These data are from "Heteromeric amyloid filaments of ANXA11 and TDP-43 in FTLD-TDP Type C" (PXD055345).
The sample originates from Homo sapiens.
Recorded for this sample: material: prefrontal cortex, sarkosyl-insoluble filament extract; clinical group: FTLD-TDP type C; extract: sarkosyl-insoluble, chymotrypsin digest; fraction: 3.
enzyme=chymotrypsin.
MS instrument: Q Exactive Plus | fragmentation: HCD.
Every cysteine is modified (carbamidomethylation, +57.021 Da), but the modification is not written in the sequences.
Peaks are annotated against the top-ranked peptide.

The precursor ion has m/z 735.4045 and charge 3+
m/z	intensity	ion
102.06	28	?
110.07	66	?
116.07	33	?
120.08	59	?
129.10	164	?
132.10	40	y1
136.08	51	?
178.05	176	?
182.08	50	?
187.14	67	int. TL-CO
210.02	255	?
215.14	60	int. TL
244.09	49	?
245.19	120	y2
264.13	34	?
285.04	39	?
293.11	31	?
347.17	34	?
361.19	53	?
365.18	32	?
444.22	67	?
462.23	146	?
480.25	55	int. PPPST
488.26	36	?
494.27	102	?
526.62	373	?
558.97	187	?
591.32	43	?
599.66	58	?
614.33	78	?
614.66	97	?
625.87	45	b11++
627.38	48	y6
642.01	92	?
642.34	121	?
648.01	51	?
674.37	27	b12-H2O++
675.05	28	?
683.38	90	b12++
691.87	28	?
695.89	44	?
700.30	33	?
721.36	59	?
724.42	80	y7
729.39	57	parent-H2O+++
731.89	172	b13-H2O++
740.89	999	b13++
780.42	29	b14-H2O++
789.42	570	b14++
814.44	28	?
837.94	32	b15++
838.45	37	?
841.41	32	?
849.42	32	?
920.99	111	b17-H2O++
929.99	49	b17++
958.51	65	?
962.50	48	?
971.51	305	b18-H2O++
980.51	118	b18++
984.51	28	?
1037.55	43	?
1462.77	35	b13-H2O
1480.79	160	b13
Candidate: VVRKPAQSRLDDDPPPSTLL
Confidence in the match: 0.90
Modified residues: none
Calculated mass: 2203.1961 Da
Precursor error: -2.0 ppm
Explained intensity: 51%
Backbone bonds with an ion: 8 of 19
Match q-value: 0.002
Species: Homo sapiens
Observed mass: 2203.192 Da
Order not shown by the fragments: V1-D11, P16-S17